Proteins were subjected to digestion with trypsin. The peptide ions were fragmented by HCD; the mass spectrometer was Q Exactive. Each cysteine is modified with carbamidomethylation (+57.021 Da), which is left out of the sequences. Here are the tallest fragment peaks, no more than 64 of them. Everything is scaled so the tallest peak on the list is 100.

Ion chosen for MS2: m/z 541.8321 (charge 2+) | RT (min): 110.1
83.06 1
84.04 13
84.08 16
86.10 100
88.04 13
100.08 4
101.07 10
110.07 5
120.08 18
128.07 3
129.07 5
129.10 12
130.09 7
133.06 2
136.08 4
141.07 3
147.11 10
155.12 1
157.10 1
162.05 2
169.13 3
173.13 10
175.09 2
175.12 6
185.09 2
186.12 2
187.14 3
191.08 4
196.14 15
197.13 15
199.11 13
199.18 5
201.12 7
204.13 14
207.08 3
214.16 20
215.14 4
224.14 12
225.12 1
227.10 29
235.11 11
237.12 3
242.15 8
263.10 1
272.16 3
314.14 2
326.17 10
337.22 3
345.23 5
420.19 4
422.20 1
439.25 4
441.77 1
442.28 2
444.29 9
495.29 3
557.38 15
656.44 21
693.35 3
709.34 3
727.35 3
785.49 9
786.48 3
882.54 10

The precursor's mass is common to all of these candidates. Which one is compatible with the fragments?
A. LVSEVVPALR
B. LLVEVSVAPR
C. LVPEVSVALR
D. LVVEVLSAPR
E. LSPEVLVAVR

Choice E, LSPEVLVAVR.

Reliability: 99%
Marked peaks:
m/z 175.12: y1 +R
m/z 345.23: y3 +AV
m/z 444.29: y4 +V
m/z 557.38: y5 +L
m/z 656.44: y6 +V
m/z 785.49: y7 +E
m/z 882.54: y8 +P
m/z 441.77: y8^2+
m/z 201.12: b2 +LS
m/z 173.13: a2
m/z 314.14: int(SPE)
m/z 326.17: int(PEV)
m/z 439.25: int(PEVL)
m/z 84.04: imm(E-H2O)
m/z 86.10: imm(L/I)
m/z 442.28: y8^2+ isotope